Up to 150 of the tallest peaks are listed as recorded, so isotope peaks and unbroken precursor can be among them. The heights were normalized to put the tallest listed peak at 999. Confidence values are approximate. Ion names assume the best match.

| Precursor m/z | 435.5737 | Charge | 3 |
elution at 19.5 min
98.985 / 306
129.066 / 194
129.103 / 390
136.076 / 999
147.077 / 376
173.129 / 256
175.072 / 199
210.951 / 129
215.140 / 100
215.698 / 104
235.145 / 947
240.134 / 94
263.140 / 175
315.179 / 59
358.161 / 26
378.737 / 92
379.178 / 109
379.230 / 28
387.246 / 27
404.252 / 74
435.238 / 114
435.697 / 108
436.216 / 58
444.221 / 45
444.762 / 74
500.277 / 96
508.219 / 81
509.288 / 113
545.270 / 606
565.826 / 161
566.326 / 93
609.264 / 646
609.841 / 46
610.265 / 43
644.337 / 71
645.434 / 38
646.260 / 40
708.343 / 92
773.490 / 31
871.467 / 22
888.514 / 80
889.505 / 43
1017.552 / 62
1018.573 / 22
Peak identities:
y(3) +KEK 404.252
y(5) +KI 645.434
y(6) +Q 773.490
y(6)(2+) 387.246
y(7) +D 888.514
y(7)(2+) 444.762
y(8) +E 1017.552
y(8)(2+) 509.288
y(9)(2+) +L 565.826
b(2) +SS 175.072
y(1)-H2O 129.103
y(6)-NH3(2+) 378.737
y(8)-H2O(2+) 500.277
a(2) 147.077
int. LED 358.161
y(9)(2+) iso1 566.326
Match: SSLEDQKIKEK, secure
PTMs: none
Monoisotopic mass: 1303.6983 Da
Cleavages seen: 6 of 10
Observed mass: 1303.699 Da

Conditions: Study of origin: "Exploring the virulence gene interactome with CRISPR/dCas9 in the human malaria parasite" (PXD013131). The sample was sourced from Plasmodium falciparum 3D7. Sample details: strain: 3D7. The proteins had been digested by trypsin. Tandem mass spectra were obtained on Q Exactive HF-X by means of HCD fragmentation.